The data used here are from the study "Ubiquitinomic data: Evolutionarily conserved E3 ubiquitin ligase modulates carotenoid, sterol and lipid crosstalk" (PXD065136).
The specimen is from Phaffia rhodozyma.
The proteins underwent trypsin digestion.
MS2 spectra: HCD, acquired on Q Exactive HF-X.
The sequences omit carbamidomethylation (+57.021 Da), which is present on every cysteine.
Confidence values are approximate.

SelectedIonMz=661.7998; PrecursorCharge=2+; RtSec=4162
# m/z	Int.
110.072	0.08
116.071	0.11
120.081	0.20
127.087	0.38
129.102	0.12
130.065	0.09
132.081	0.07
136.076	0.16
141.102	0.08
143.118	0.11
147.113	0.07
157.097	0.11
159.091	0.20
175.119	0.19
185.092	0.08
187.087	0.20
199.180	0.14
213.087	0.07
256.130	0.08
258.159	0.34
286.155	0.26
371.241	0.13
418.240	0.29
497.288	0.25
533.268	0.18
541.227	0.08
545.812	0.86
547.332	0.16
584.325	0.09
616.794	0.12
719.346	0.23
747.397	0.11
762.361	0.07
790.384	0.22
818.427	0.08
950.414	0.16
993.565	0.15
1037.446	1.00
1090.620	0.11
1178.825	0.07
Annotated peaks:
175.119: y1 +R
418.240: y4 +GSV
533.268: y5 +D
719.346: y6 +W
790.384: y7 +A
950.414: y8 +C
1037.446: y9 +S
286.155: b2 +VW
258.159: a2
159.091: W immonium
Shortlist:
1) VWSCAWDGSVR, confident
Monoisotopic mass: 1321.5874 Da | Matched intensity: 41% | Backbone bonds with an ion: 7 of 10 | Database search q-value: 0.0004 | Source protein: Ribosome biogenesis protein YTM1 (YTM1, A0A0F7SKC8) | Position in protein: 333-343 | Observed mass: 1321.585 Da | Order not shown by the fragments: V1-W2, G8-V10